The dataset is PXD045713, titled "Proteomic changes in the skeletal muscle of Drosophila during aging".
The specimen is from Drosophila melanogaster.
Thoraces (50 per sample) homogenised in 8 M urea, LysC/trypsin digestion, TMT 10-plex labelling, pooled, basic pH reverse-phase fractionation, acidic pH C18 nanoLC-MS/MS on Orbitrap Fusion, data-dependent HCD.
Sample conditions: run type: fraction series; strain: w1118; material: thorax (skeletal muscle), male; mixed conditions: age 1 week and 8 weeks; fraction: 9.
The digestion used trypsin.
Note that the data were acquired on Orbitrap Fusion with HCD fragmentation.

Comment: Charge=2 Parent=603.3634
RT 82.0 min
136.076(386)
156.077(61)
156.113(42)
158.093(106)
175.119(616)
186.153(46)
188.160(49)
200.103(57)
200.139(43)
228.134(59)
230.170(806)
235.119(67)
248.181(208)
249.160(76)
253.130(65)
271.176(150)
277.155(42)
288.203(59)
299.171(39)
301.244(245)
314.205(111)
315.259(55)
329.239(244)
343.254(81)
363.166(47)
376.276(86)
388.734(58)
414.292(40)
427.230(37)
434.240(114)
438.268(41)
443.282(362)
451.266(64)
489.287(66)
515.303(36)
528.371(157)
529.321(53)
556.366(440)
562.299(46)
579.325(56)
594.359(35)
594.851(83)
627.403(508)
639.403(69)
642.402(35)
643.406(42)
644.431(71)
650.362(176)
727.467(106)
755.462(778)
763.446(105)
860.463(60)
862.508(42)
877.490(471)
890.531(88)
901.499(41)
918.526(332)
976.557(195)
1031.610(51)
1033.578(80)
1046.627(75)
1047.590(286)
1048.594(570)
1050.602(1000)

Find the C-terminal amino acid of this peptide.
Arginine (R).

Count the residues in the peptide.
Peptide length = 8 residues.

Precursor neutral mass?
The neutral mass is 1204.712 Da, from (m/z − 1.00728) × 2.

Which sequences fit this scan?
[+229.1629]-VNIAQYLR - high

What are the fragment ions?
- 230.170: whole tag
- 755.462: b5
- 175.119: y1
- 627.403: b4
- 877.490: y7
- 556.366: b3
- 136.076: immonium Y
- 443.282: b2
- 918.526: b6
- 301.244: a1
- 329.239: b1
- 650.362: y5
- 528.371: a3
- 271.176: y2-NH3
- 434.240: y3-NH3
- 158.093: y1-NH3
- 727.467: a5
- 763.446: y6
- 890.531: a6
- 594.851: prec-NH3²⁺
- 249.160: int. YL-CO
- 451.266: y3
- 860.463: y7-NH3
- 288.203: y2
- 228.134: int. NI
- 200.103: int. AQ
- 579.325: y4
- 1031.610: b7
- 363.166: int. AQY
- 562.299: y4-NH3
- 200.139: int. NI-CO
- 277.155: int. YL
- 901.499: b6-NH3
- 299.171: int. NIA
- 427.230: int. NIAQ
- 594.359: prec-H2O²⁺

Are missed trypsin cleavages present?
Missed cleavages: none.

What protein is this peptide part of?
RE12806p (SmydA-3, Q9VKN9), residues 161 to 168.

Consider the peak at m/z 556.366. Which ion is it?
mz=556.366; ion=b3; description=the first 3 residues (VNI), charge 1+